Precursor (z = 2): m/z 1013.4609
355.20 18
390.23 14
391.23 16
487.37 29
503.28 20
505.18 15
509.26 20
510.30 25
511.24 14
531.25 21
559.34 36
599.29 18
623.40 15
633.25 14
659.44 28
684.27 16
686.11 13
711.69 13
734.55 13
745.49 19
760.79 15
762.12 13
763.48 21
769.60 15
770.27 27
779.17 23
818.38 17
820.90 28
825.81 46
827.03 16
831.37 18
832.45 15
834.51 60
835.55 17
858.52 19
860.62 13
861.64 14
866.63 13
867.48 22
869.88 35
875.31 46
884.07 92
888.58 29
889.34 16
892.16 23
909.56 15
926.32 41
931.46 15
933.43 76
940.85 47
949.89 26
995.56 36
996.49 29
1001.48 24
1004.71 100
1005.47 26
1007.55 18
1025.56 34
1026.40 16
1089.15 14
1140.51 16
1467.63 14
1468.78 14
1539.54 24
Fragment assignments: 487.37 [y4], 659.44 [y6 +GN[+0.9840]], 831.37 [y8 +GD], 888.58 [y9 +G], 1025.56 [y10 +H], 1140.51 [y11 +D], 1467.63 [y15], 734.55 [y15^2], 892.16 [y18^2 +EAD], 559.34 [b5], 1001.48 [b10], 1539.54 [b16], 834.51 [b17^2 +Q], 884.07 [b18^2 +V], 1007.55 [y10-H2O], 355.20 [b3-H2O], 599.29 [b6-NH3], 531.25 [a5], 858.52 [a9], 1004.71 [precursor-H2O^2], 1026.40 [y10+i], 1468.78 [y15+i]
Plausible peptides:
1. KDEADGGNVDHGGDGN[+0.9840]QVIK [high]
Precursor error: +1.8 ppm | Intensity explained: 41% | Bonds covered: 10 of 19 | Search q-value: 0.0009 | Order not fixed by the main ion series: K1-D2, E3-D5, G6-V9, G13-D14, G15-N16, I19-K20

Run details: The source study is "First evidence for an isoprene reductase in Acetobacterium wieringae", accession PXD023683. The sample: organism: enrichment culture (Acetobacterium wieringae and Comamonas sp.); material: cells; medium: H2/bicarbonate minimal medium; treatment: no isoprene; time: 10 days. Proteolysis was carried out with trypsin. Setup: Orbitrap Fusion Lumos, HCD. Fragment tolerance: 0.5 m/z.